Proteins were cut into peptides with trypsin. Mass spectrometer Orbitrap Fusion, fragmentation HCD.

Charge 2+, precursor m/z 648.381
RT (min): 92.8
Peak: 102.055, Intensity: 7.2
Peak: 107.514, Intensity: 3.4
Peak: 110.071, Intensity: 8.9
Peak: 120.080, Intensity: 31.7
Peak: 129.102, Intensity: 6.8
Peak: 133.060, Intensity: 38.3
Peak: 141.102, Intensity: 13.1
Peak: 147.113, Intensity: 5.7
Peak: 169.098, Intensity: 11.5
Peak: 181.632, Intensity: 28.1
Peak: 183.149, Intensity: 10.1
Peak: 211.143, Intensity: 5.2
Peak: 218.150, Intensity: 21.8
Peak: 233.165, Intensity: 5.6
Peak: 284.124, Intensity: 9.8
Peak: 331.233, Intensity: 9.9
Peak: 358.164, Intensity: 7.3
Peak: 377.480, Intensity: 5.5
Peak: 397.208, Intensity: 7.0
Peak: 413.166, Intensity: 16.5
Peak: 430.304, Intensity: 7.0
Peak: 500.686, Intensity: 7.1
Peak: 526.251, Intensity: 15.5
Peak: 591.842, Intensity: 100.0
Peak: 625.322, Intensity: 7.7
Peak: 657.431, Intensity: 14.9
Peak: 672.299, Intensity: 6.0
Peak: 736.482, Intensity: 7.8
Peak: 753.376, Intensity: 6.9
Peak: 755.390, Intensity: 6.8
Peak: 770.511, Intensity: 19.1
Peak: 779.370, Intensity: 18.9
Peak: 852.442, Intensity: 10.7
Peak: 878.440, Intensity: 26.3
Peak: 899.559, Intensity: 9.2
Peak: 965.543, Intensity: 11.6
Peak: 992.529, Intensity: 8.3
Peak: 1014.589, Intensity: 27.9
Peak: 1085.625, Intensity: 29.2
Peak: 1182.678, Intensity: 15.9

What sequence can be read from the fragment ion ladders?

With m/z 648.381 and charge 2+, the precursor has a neutral mass of 1294.747 Da.

y ions read from the C-terminal end; the starting point is water plus a proton (19.018):
y1 147.113: +128.095 = K
y2 218.150: +71.037 = A
y3 331.233: +113.083 = L/I
y4 430.304: +99.071 = V
y6 657.431: +227.127 = a gap that could be A + R, or L/I + N, or Q + V
y7 770.511: +113.080 = L/I
y8 899.559: +129.048 = E
y9 1014.589: +115.030 = D
y10 1085.625: +71.036 = A
y11 1182.678: +97.053 = P
Intact peptide (MH+) less the final y ion: 113.08 = L/I

b series, read from the N-terminus, starting from a proton (1.007):
b2 211.143: +210.136 = a gap that could be L/I + P
b? 397.208: +186.065 = a gap that could be W, or A + D, or E + G
b? 526.251: +129.043 = E
b? 965.543: +439.292 = residues left unassigned
Remainder from the last b ion to MH+ minus water: 312.20 = tentatively R + R

These steps get as far as LPADEL{227.127}VLAK, leaving the gaps open. Mass does not tell L from I, so L stands for either.

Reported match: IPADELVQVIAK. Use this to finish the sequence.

227.127 Da is VQ, whose residues add up to 227.127.
Its calculated mass is 1294.750 Da, and the precursor gives 1294.747.

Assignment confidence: 0.99
Peaks accounted for: imm. E 102.055 | y1-H2O 129.102 | int. PA-CO 141.102 | y1 147.113 | int. PA 169.098 | a2 183.149 | b2 211.143 | y2 218.150 | int. PAD 284.124 | y3 331.233 | int. DEL 358.164 | b4 397.208 | int. PADE 413.166 | y4 430.304 | b5 526.251 | y11^2+ 591.842 | int. PADELV 625.322 | y6 657.431 | y7 770.511 | y8 899.559 | b9 965.543 | y9 1014.589 | y10 1085.625 | y11 1182.678